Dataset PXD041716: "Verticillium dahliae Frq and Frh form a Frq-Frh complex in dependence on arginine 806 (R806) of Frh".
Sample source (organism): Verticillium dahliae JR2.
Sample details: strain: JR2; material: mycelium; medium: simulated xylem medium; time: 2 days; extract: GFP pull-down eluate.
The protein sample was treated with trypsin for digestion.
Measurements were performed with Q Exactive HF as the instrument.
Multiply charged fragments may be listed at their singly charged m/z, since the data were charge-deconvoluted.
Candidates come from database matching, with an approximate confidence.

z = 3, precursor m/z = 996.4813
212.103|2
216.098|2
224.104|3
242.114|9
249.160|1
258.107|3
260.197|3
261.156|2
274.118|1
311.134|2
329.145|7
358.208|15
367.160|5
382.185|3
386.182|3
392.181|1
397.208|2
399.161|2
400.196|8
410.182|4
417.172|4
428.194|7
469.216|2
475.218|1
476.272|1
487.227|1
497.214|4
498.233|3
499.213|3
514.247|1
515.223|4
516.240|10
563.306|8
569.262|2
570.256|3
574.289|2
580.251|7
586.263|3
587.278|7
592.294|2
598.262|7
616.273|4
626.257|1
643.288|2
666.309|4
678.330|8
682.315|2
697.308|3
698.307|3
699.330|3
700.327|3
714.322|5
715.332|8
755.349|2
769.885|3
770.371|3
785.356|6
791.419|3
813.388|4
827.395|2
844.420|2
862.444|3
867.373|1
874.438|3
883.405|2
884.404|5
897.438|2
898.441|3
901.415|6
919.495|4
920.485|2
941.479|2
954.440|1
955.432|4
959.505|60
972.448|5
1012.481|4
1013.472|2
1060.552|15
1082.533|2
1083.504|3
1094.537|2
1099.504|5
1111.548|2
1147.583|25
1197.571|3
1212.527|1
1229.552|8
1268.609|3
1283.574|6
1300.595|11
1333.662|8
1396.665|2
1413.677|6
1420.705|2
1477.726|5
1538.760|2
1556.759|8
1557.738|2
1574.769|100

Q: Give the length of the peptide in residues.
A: The peptide has 28 residues.

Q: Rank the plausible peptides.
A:
  SNSQVAQWAQEAIPGSWSTPAIDSSELK (confidence 99%)

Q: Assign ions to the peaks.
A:
  216.098 int. SQ
  224.104 int. PGS-18
  242.114 int. PGS
  258.107 int. QE
  260.197 y2
  274.118 int. SW
  311.134 int. AQE-18
  329.145 int. AQE
  386.182 int. AQW
  397.208 int. PAID
  399.161 b4-18
  417.172 b4
  428.194 int. PGSW
  476.272 y4
  498.233 b5-18
  499.213 b5-17
  515.223 int. WAQE
  516.240 b5
  563.306 y5
  569.262 b6-18
  570.256 b6-17
  574.289 y11^2+
  587.278 b6
  616.273 int. PGSWST
  678.330 y6
  698.307 b7-17
  715.332 b7
  791.419 y7
  862.444 y8
  883.405 b8-18
  901.415 b8
  954.440 b9-18
  955.432 b9-17
  959.505 y9
  972.448 b9
  1060.552 y10
  1147.583 y11
  1212.527 b11-17
  1229.552 b11
  1283.574 b12-17
  1300.595 b12
  1333.662 y12
  1396.665 b13-17
  1413.677 b13
  1420.705 y13
  1477.726 y14
  1556.759 y15-18
  1557.738 y15-17
  1574.769 y15

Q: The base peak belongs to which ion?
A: The signal at m/z 1574.769 corresponds to y15, namely the last 15 residues (PGSWSTPAIDSSELK), charge 1+.

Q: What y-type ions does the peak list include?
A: y2, y4, y5, y6, y7, y8, y9, y10, y11, y12, y13, y14 and y15.